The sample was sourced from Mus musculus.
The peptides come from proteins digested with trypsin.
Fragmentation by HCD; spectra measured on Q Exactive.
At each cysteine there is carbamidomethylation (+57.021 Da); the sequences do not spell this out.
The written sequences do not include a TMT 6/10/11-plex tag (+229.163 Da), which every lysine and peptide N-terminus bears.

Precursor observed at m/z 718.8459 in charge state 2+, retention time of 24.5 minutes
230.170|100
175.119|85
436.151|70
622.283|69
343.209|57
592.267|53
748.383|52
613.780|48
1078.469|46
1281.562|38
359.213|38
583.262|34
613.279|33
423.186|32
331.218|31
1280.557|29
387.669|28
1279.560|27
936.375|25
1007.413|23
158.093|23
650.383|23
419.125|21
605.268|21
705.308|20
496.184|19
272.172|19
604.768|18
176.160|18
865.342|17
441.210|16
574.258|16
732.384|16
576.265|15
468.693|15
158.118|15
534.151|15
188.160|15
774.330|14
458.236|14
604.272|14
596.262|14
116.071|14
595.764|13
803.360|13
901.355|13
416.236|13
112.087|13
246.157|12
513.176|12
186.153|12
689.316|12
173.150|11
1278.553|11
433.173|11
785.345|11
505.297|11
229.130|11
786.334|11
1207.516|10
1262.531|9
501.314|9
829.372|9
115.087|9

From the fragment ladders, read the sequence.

For precursor m/z 718.8459 and charge 2+: neutral mass 1435.677 Da.

y series, C-terminal residue first, counted from water plus a proton (19.018):
y1 175.119: +156.101 = R
y2 246.157: +71.038 = A
y ion 501.314: +255.157 = perhaps R + V (order unknown)
y ion 732.384: +231.070 = perhaps A + C(+57.02) (order unknown)
The gap from the last y ion to the whole peptide (MH+) is 704.30, which corresponds to an unread stretch

b ions read from the N-terminal end; the starting point is a proton (1.007):
b1 359.213: +358.206 = E with the terminal +229.16
b2 416.236: +57.023 = G
b3 576.265: +160.029 = C(+57.02)
b4 705.308: +129.043 = E
b5 865.342: +160.034 = C(+57.02)
b6 936.375: +71.033 = A
b7 1007.413: +71.038 = A

Across the two ladders, b 1007.413 to the complement of y 246.157: 184.12 = perhaps A + L/I (order unknown)

So far the sequence reads EGCECAA[gap 184.12]AR, with masses in place of the unread parts.

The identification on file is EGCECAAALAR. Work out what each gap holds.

- AL: calculated 184.121, observed 184.12
The peptide's calculated mass is 1435.675 Da.

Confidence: firm, 99%
Annotation: 175.119: y1, 246.157: y2, 501.314: y5, 732.384: y7, 359.213: b1, 416.236: b2, 576.265: b3, 705.308: b4, 865.342: b5, 936.375: b6, 1007.413: b7, 158.093: y1-NH3, 229.130: y2-NH3, 331.218: a1, 112.087: imm R-NH3, 230.170: cleaved tag